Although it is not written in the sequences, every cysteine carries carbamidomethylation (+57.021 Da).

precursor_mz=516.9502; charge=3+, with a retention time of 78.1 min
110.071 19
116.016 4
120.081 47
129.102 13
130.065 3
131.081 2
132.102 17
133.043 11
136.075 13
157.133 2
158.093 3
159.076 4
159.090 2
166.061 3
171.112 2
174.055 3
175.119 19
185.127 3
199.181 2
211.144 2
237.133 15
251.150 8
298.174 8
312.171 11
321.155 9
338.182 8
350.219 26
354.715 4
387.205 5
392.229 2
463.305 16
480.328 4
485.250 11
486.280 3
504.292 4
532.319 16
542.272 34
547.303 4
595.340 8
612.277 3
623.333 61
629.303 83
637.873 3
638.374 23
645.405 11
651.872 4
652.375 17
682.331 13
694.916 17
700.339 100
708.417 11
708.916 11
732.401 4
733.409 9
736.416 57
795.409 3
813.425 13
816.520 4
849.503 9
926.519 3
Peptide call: VHLLCLLASGFYR
Conf.: 0.99
Modifications: only the fixed ones; Molecular formula: C72H113N19O17S; Precursor mass error: +0.3 ppm; Intensity explained: 75%; Backbone bonds with an ion: 11 of 12; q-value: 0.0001; Observed mass: 1547.829 Da; Order not fixed by the main ion series: V1-H2
Peak labels:
  175.119 y1
  338.182 y2
  485.250 y3
  542.272 y4
  629.303 y5
  700.339 y6
  813.425 y7
  237.133 b2
  350.219 b3
  463.305 b4
  623.333 b5
  312.171 b5++
  736.416 b6
  849.503 b7
  504.292 b9++
  158.093 y1-NH3
  321.155 y2-NH3
  612.277 y5-NH3
  682.331 y6-H2O
  795.409 y7-H2O
  595.340 a5
  131.081 int AS-CO
  157.133 int LA-CO
  159.076 int AS
  185.127 int LA
  251.150 int HL
  387.205 int LLC
  110.071 imm H
  120.081 imm F
  133.043 imm C(cam)
  136.075 imm Y

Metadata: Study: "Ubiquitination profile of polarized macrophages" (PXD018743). Taxon: Mus musculus. Digestion protease: trypsin. Instrument: Q Exactive (fragmentation by HCD).